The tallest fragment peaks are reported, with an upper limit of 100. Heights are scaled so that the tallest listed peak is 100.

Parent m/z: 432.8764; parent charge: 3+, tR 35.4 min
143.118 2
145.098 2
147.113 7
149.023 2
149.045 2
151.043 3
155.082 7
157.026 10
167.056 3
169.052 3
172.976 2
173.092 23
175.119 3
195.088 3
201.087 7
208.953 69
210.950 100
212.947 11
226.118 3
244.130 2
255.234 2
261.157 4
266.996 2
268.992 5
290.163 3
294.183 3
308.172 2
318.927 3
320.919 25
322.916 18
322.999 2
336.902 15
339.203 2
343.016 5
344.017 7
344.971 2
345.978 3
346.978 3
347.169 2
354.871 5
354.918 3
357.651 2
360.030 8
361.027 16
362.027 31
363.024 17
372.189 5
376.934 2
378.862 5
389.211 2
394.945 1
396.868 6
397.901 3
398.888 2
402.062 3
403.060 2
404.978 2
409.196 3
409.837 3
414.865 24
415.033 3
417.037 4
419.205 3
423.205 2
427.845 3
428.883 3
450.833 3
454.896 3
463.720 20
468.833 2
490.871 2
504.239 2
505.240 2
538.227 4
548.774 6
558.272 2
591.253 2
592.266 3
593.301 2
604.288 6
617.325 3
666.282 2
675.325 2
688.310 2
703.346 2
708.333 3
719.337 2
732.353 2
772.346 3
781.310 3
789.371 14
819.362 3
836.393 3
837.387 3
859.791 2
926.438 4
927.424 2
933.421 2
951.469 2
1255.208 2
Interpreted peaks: y1 = 147.11 | y2 = 261.16 | y3 = 389.21 | y4 = 504.24 | y5 = 617.33 | y6 = 732.35 | y7 = 789.37 | y8 = 926.44 | y8^2 = 463.72 | y10^2 = 548.77 | y11^3 = 409.20 | b2 = 201.09 | y2-NH3 = 244.13 | y3-NH3 = 372.19 | y7-NH3 = 772.35 | y11-H2O^2 = 604.29 | a2 = 173.09
Match: AEGIHGDLDQNK
Est. probability: 99%
Modifications: none
Chemical formula: C53H85N17O21
Calculated monoisotopic mass: 1295.6106 Da
Precursor error: -2.5 ppm
Share of listed intensity explained: 17%
Bond coverage: 10 of 11
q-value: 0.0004
Taxon: Streptococcus pneumoniae
Observed mass: 1295.607 Da
Residues whose order the peaks leave open: G3-I4

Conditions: The sample under study is from Streptococcus pneumoniae D39. The study examines how the conserved streptococcal S protein (Ess) coordinates cell wall repair and modification in Streptococcus pneumoniae. Proteins interacting with the S protein were identified by GFP-Trap pull-down of a GFP-Ess fusion strain compared with a strain expressing GFP alone as a negative control, followed by LC-MS/MS. Sample conditions: strain: D39; material: cell lysate; medium: C+Y medium; time: exponential phase (OD600 0.2); extract: GFP-Trap pull-down. Digestion enzyme: trypsin. Instrument | Orbitrap Exploris 480.